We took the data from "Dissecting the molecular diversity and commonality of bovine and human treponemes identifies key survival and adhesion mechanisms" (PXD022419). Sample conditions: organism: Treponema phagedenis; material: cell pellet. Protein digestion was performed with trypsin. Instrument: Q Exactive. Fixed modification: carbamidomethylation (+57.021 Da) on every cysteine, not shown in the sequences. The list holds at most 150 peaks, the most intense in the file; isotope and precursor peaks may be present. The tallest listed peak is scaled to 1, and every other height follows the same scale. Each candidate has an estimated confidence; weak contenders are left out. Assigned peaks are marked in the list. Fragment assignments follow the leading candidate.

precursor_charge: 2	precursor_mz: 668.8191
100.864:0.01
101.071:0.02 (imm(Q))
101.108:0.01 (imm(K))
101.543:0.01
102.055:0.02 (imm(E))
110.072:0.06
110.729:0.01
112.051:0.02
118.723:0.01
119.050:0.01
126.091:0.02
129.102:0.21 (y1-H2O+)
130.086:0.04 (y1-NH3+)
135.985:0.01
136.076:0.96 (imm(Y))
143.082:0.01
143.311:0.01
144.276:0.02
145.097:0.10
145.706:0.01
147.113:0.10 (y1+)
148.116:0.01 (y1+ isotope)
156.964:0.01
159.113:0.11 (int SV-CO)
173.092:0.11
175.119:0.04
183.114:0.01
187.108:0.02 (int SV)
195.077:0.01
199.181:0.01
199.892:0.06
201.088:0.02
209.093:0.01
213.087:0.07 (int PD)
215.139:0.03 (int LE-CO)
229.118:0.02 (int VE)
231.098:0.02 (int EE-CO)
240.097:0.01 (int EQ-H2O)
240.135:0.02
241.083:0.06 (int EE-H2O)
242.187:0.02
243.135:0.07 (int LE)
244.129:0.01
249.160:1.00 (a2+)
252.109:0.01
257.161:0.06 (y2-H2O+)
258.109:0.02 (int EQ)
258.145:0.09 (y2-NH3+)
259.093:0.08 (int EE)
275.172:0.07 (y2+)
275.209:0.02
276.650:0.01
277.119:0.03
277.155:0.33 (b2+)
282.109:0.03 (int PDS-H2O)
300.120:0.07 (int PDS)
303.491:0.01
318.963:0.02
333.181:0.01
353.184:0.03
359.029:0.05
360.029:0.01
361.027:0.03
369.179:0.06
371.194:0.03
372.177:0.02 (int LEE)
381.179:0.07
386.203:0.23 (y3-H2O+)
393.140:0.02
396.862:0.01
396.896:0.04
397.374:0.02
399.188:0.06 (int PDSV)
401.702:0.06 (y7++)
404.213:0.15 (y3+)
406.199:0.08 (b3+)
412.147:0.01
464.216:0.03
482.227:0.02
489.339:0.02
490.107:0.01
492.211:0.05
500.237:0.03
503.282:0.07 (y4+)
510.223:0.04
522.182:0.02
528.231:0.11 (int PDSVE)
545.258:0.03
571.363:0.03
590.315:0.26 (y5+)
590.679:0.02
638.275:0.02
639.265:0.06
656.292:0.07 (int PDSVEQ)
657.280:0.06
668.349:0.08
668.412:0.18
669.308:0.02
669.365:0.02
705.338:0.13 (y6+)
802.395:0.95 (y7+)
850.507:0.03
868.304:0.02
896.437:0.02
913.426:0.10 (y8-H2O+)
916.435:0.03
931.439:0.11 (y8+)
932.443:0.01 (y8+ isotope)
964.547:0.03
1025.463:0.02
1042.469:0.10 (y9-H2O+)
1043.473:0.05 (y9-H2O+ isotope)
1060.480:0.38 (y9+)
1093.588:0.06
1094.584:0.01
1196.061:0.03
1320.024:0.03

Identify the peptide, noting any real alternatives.
YLEEPDSVEQK
Assignment confidence: 99%
Competing matches: none close
Another precursor seems to contribute: TAAENDFVTLKK, charge 2, m/z 668.86; its peaks: b2+ at 173.092 | b3+ at 244.129 | y2+ at 275.209 | y4+ at 489.339 | y7+ at 850.507 | y8+ at 964.547 | y9+ at 1093.588